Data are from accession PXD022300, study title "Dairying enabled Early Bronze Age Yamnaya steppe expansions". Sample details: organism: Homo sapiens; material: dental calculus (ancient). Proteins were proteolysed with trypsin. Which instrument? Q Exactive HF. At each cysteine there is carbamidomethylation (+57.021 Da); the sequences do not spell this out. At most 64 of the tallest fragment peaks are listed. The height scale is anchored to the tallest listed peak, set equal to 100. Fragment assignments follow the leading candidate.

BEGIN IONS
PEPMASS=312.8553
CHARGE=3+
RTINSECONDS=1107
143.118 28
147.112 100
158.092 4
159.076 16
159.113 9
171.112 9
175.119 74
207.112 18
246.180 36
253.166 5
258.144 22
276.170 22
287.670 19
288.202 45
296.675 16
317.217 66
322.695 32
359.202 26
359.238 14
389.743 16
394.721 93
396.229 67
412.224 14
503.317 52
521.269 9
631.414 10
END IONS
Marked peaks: y1 = 147.112 | y2 = 246.180 | y3 = 317.217 | y3++ = 159.113 | y5 = 503.317 | y6 = 631.414 | y7++ = 389.743 | b2 = 159.076 | b5 = 521.269 | int. SVA = 258.144
Best match: GTFKSVAVK [high, 99%]
Modified residues: none | Elemental formula: C43H73N11O12 | Calculated monoisotopic mass: 935.5440 Da | Error: +0.1 ppm | Observed mass: 935.544 Da | Order taken from the database: G1-T2